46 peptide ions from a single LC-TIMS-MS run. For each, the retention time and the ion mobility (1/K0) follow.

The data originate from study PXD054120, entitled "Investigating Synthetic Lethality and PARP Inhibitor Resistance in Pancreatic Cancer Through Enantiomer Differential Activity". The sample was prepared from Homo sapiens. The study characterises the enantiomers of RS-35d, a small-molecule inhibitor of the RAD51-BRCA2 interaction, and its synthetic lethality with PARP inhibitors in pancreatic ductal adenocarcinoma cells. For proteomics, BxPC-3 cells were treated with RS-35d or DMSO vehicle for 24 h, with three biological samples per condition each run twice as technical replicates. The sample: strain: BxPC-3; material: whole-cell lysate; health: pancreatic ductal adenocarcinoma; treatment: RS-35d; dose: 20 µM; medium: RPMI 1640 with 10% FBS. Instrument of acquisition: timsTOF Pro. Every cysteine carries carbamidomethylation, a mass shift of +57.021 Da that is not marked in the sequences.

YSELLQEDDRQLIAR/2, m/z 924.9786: 32.3 min, 1/K0 1.171
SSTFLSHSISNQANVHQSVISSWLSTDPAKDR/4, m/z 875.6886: 38.7 min, 1/K0 1.091
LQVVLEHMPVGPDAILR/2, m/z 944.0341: 44.2 min, 1/K0 1.201
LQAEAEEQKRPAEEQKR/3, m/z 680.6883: 7.7 min, 1/K0 0.898
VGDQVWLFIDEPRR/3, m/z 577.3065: 42.5 min, 1/K0 0.853
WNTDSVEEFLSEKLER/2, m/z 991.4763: 46.3 min, 1/K0 1.177
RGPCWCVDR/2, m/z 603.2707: 18.8 min, 1/K0 0.887
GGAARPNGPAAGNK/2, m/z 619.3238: 7.2 min, 1/K0 0.908
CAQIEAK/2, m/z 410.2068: 8.1 min, 1/K0 0.759
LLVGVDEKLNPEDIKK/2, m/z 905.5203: 31.0 min, 1/K0 1.185
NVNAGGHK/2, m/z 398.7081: 3.9 min, 1/K0 0.741
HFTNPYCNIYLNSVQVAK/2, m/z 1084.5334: 36.8 min, 1/K0 1.214
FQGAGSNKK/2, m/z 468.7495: 5.5 min, 1/K0 0.813
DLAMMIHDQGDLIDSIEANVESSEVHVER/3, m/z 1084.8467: 55.2 min, 1/K0 1.248
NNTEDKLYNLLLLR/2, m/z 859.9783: 45.2 min, 1/K0 1.132
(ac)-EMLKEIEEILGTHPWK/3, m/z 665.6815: 48.3 min, 1/K0 0.943
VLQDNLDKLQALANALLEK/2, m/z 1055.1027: 56.0 min, 1/K0 1.266
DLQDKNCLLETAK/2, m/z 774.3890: 25.6 min, 1/K0 1.037
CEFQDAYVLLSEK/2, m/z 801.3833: 42.4 min, 1/K0 1.039
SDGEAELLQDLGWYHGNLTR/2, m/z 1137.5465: 46.8 min, 1/K0 1.320
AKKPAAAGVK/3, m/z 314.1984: 4.3 min, 1/K0 0.678
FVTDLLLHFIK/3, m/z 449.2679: 54.6 min, 1/K0 0.801
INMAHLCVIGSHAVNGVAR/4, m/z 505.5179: 30.8 min, 1/K0 0.869
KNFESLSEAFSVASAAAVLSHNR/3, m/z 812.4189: 44.7 min, 1/K0 1.090
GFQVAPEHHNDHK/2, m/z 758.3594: 7.6 min, 1/K0 1.024
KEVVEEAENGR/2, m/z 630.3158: 13.0 min, 1/K0 0.909
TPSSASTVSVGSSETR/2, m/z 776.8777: 18.2 min, 1/K0 1.014
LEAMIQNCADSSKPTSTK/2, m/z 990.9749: 21.1 min, 1/K0 1.184
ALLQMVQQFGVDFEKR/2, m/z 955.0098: 49.8 min, 1/K0 1.190
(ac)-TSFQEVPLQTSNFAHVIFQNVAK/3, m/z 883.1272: 57.7 min, 1/K0 1.111
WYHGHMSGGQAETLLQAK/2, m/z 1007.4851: 26.5 min, 1/K0 1.200
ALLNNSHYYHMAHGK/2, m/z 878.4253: 17.4 min, 1/K0 1.141
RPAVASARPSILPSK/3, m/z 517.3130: 20.2 min, 1/K0 0.850
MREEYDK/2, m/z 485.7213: 10.9 min, 1/K0 0.825
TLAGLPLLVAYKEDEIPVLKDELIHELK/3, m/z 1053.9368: 53.8 min, 1/K0 1.185
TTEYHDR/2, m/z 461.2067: 6.4 min, 1/K0 0.803
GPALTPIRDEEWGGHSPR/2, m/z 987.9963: 26.2 min, 1/K0 1.191
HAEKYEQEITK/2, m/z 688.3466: 13.1 min, 1/K0 0.973
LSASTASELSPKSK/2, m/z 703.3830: 29.2 min, 1/K0 1.035
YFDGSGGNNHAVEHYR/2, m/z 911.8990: 17.0 min, 1/K0 1.075
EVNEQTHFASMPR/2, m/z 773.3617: 22.1 min, 1/K0 1.044
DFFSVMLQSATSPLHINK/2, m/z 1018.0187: 57.4 min, 1/K0 1.279
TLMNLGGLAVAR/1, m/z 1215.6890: 39.9 min, 1/K0 1.259
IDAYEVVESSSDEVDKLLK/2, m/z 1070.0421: 50.3 min, 1/K0 1.283
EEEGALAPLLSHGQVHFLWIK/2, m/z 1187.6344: 48.6 min, 1/K0 1.286
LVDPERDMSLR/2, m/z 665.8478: 27.0 min, 1/K0 0.969